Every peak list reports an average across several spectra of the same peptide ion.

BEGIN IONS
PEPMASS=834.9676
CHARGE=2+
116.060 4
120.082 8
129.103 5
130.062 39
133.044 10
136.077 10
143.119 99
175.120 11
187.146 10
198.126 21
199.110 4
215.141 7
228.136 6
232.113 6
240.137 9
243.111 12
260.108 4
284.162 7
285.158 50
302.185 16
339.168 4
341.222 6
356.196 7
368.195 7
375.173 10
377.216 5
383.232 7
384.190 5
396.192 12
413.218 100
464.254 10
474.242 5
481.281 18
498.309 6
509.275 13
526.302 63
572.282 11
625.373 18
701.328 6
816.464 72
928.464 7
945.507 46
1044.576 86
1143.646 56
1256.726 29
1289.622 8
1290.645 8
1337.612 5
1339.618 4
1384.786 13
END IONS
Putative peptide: [Carbamidomethyl]-INQLVVEPTLQTTR
How sure: near certain
Cleavages seen: 8 of 13; Source protein: Type II NADH:quinone oxidoreductase (ndh, P00393)
What each peak is:
- y1, 175.12
- y3, 377.22
- y7, 816.46
- y8, 945.51
- y9, 1044.58
- y10, 1143.65
- y11, 1256.73
- y12, 1384.79
- b2, 285.16
- b3, 413.22
- b4, 526.30
- b5, 625.37
- y8-H2O++, 464.25
- b3-NH3, 396.19
- b4-NH3, 509.28
- a1, 143.12
- a4, 498.31
- int. TL-CO, 187.15
- int. PT, 199.11
- int. TL, 215.14
- int. NQ, 243.11
- int. QLV, 341.22
- int. NQL, 356.20

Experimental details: Taxonomy: Escherichia coli. Fragmentation type: HCD.